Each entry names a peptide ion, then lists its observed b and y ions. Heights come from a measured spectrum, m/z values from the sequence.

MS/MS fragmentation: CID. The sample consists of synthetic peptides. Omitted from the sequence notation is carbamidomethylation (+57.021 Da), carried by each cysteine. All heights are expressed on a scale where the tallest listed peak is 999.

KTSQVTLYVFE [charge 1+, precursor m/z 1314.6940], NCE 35
394.197	2	y(3)
445.241	7	b(4)
544.309	59	b(5)
557.261	5	y(4)
645.357	41	b(6)
670.345	7	y(5)
758.441	236	b(7)
771.392	5	y(6)
870.461	5	y(7)
921.504	410	b(8)
998.519	4	y(8)
1020.572	999	b(9)
1085.551	6	y(9)
1167.641	599	b(10)
1186.599	5	y(10)

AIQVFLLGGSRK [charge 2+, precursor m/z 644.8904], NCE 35
185.128	19	b(2)
303.214	35	y(2)
309.190	2	y(6)++
313.187	329	b(3)
365.732	12	y(7)++
390.246	63	y(3)
412.255	214	b(4)
439.266	31	y(8)++
447.267	265	y(4)
488.801	121	y(9)++
504.289	999	y(5)
552.830	486	y(10)++
559.324	260	b(5)
571.838	81	b(11)++
609.372	181	y(11)++
617.373	783	y(6)
672.408	298	b(6)
730.457	540	y(7)
785.492	263	b(7)
842.513	128	b(8)
877.525	866	y(8)
899.535	46	b(9)
976.594	438	y(9)
986.567	10	b(10)
1104.652	174	y(10)
1142.668	197	b(11)

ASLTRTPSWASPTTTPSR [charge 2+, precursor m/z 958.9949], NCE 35
272.160	2	b(3)
359.204	92	y(3)
373.208	32	b(4)
459.238	13	y(9)++
460.251	92	y(4)
529.309	193	b(5)
536.283	19	b(10)++
552.278	19	y(10)++
561.299	39	y(5)
579.799	31	b(11)++
628.325	24	b(12)++
630.357	164	b(6)
644.320	43	y(12)++
662.347	36	y(6)
678.849	22	b(13)++
727.410	20	b(7)
729.373	25	b(14)++
759.400	300	y(7)
772.894	81	y(14)++
814.442	113	b(8)
823.418	93	y(15)++
828.423	125	b(16)++
846.432	510	y(8)
871.939	58	b(17)++
879.960	64	y(16)++
917.469	426	y(9)
923.476	240	y(17)++
1000.521	90	b(9)
1071.558	184	b(10)
1103.548	161	y(10)
1158.590	371	b(11)
1190.580	120	y(11)
1255.643	29	b(12)
1287.633	999	y(12)
1356.691	40	b(13)
1388.680	437	y(13)
1457.738	60	b(14)
1544.782	5	y(14)
1558.786	168	b(15)
1645.829	6	y(15)
1655.839	8	b(16)
1742.871	80	b(17)

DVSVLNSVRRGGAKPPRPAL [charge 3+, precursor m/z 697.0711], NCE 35
203.139	6	y(2)
215.103	89	b(2)
277.176	4	y(5)++
300.192	76	y(3)
302.135	86	b(3)
325.703	65	y(6)++
389.750	30	y(7)++
401.203	39	b(4)
425.269	23	y(8)++
453.780	19	y(9)++
456.293	83	y(4)
482.290	78	y(10)++
514.287	47	b(5)
553.346	192	y(5)
560.341	272	y(11)++
563.820	402	b(10)++
592.331	167	b(11)++
628.330	39	b(6)
638.391	456	y(12)++
650.398	999	y(6)
656.360	160	b(13)++
715.362	68	b(7)
720.408	341	b(14)++
731.442	137	y(14)++
768.934	102	b(15)++
778.493	228	y(7)
788.463	235	y(15)++
814.430	81	b(8)
817.460	143	b(16)++
845.005	343	y(16)++
849.531	73	y(8)
894.539	138	y(17)++
895.511	254	b(17)++
906.552	143	y(9)
938.055	208	y(18)++
944.037	52	b(18)++
963.573	429	y(10)
970.532	104	b(9)
979.556	93	b(19)++
987.590	44	y(19)++
1119.675	23	y(11)
1126.633	18	b(10)
1183.654	7	b(11)
1240.676	3	b(12)
1311.713	4	b(13)
1439.808	3	b(14)
1633.913	1	b(16)

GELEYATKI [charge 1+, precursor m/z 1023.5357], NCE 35
300.155	150	b(3)
361.245	271	y(3)
429.198	248	b(4)
432.282	418	y(4)
592.261	166	b(5)
595.345	679	y(5)
663.298	591	b(6)
724.388	263	y(6)
764.346	999	b(7)
837.472	947	y(7)
892.441	342	b(8)

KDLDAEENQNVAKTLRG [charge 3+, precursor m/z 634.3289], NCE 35
232.140	18	y(2)
244.129	34	b(2)
272.142	4	b(5)++
287.687	6	y(5)++
323.206	26	y(6)++
345.224	29	y(3)
357.213	45	b(3)
372.740	24	y(7)++
401.185	4	b(7)++
429.761	23	y(8)++
446.272	239	y(4)
458.206	27	b(8)++
472.240	106	b(4)
493.791	24	y(9)++
522.236	39	b(9)++
543.277	54	b(5)
550.812	129	y(10)++
574.367	152	y(5)
579.257	66	b(10)++
615.333	187	y(11)++
628.791	48	b(11)++
645.404	353	y(6)
664.310	7	b(12)++
672.320	71	b(6)
679.855	148	y(12)++
715.373	330	y(13)++
728.357	8	b(13)++
744.473	85	y(7)
772.887	341	y(14)++
778.881	14	b(14)++
801.362	61	b(7)
829.429	489	y(15)++
835.423	7	b(15)++
858.516	88	y(8)
886.942	999	y(16)++
913.474	3	b(16)++
915.405	37	b(8)
986.574	18	y(9)
1043.464	34	b(9)
1100.617	20	y(10)
1157.507	36	b(10)
1229.660	7	y(11)
1256.575	10	b(11)
1327.612	10	b(12)
1358.702	4	y(12)
1429.739	2	y(13)
1544.766	1	y(14)

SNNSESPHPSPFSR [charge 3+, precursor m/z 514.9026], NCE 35
175.119	6	y(1)
202.082	118	b(2)
253.640	4	y(4)++
262.151	1	y(2)
297.156	1	y(5)++
316.125	19	b(3)
345.682	43	y(6)++
403.157	35	b(4)
409.219	8	y(3)
414.212	132	y(7)++
427.175	15	b(8)++
462.738	134	y(8)++
475.702	8	b(9)++
506.254	195	y(9)++
506.272	195	y(4)
519.218	1	b(10)++
532.200	16	b(5)
570.775	274	y(10)++
593.304	3	y(5)
614.291	537	y(11)++
619.232	10	b(6)
641.278	2	b(12)++
671.313	999	y(12)++
684.794	3	b(13)++
690.357	57	y(6)
716.285	4	b(7)
728.334	14	y(13)++
827.416	2	y(7)
853.344	6	b(8)
924.469	2	y(8)
950.396	1	b(9)
1011.501	2	y(9)
1037.428	1	b(10)

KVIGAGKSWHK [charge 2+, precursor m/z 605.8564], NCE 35
228.171	235	b(2)
235.160	49	b(5)++
284.172	45	y(2)
341.255	263	b(3)
343.193	29	y(5)++
371.235	30	b(8)++
398.276	21	b(4)
407.222	44	y(7)++
435.733	41	y(8)++
469.313	80	b(5)
470.251	44	y(3)
492.275	100	y(9)++
526.335	47	b(6)
532.804	223	b(10)++
541.809	306	y(10)++
654.430	11	b(7)
685.378	23	y(5)
741.462	54	b(8)
742.399	31	y(6)
813.437	16	y(7)
870.458	415	y(8)
927.541	999	b(9)
983.542	850	y(9)
1064.600	602	b(10)
1082.611	941	y(10)